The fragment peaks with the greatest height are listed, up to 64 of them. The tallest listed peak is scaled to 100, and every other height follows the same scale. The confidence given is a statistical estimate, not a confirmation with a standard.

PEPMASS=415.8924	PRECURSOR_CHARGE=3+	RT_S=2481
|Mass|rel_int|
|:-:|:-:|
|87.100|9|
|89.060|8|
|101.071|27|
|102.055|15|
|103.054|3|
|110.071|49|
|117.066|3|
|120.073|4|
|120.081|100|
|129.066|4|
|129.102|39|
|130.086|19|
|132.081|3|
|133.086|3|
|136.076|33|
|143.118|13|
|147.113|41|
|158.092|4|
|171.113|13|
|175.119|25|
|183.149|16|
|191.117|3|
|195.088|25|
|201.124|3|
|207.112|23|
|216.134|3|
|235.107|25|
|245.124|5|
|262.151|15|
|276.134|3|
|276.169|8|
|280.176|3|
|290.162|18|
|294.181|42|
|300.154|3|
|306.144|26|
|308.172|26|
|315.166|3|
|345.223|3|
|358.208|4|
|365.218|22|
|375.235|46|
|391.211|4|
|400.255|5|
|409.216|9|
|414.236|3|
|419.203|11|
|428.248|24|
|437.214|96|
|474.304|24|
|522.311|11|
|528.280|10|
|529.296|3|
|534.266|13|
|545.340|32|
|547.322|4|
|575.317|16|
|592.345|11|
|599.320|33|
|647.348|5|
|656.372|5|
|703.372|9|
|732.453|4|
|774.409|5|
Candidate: HGIEPIAYAFK
Confidence in the match: secure, 99%
Theoretical neutral mass: 1244.6554 Da | Precursor mass error: +0.0 ppm | Intensity explained: 67% | Backbone bonds with an ion: 9 of 10 | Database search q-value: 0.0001 | Residues the ladder does not order: H1-G2
Annotation:
- 147.113: y1+ +K
- 294.181: y2+ +F
- 365.218: y3+ +A
- 528.280: y4+ +Y
- 599.320: y5+ +A
- 195.088: b2+ +HG
- 308.172: b3+ +I
- 437.214: b4+ +E
- 534.266: b5+ +P
- 647.348: b6+ +I
- 129.102: y1-H2O+
- 130.086: y1-NH3+
- 276.169: y2-H2O+
- 290.162: b3-H2O+
- 419.203: b4-H2O+
- 280.176: a3+
- 409.216: a4+
- 143.118: internal-GI-CO
- 171.113: internal-GI
- 207.112: internal-AY-CO
- 235.107: internal-AY
- 300.154: internal-GIE
- 306.144: internal-AYA
- 102.055: imm E
- 110.071: imm H
- 120.081: imm F
- 136.076: imm Y
Probably co-isolated: KGEIFQAVLSR (3+, m/z 416.58): y1+ 175.119, y2+ 262.151, b3+ 315.166, y3+ 375.235, b4+ 428.248, y4+ 474.304, y5+ 545.340, b5+ 575.317, b7+ 774.409

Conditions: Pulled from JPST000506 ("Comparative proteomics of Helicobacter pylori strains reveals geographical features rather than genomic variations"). Digestion protease: trypsin.